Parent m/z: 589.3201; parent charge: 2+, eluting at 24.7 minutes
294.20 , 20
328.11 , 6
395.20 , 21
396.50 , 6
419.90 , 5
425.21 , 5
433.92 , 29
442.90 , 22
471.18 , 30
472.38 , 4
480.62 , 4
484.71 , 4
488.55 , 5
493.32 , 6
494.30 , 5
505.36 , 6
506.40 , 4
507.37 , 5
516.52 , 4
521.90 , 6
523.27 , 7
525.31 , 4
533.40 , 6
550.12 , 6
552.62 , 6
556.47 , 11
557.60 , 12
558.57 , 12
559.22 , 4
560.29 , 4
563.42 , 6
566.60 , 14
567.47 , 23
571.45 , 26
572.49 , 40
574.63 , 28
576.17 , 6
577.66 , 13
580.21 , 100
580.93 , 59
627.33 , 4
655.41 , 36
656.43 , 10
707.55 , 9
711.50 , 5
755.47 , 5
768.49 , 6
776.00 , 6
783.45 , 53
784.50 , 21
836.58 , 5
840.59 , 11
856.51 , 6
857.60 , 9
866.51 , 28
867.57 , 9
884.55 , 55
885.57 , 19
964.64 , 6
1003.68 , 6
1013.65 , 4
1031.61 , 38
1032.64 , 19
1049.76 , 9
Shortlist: {"[+57.0215]-RQELAQTFK": "85%"}
Elemental formula: C51H84N16O16; Theoretical neutral mass: 1176.6251 Da; Protein's organism: Staphylococcus aureus; Neutral mass: 1176.626 Da
Peak assignments:
294.20	y(2)
395.20	y(3)
442.90	b(7)++
471.18	b(3)
505.36	y(4)-H2O
523.27	y(4)
580.21	p-H2O++
655.41	b(5)
656.43	b(5) 13C
707.55	y(6)
755.47	a(6)
783.45	b(6)
784.50	b(6) 13C
836.58	y(7)
856.51	a(7)
866.51	b(7)-H2O
867.57	b(7)-H2O 13C
884.55	b(7)
885.57	b(7) 13C
964.64	y(8)
1013.65	b(8)-H2O
1031.61	b(8)
1032.64	b(8) 13C

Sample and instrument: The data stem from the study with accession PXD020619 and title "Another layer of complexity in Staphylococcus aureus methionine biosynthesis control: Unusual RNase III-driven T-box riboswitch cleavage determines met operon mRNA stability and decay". The sample derives from Staphylococcus aureus subsp. aureus str. Newman. Conditions of this sample: strain: Newman; material: cells; medium: chemically defined medium without methionine; treatment: methionine addition after methionine deprivation; dose: 10 mM methionine; time: 60 min after methionine addition; method: Orbitrap Elite, label-free. Protease: trypsin. Fragmentation by CID. The fragment scans are low resolution (about ±0.5 m/z).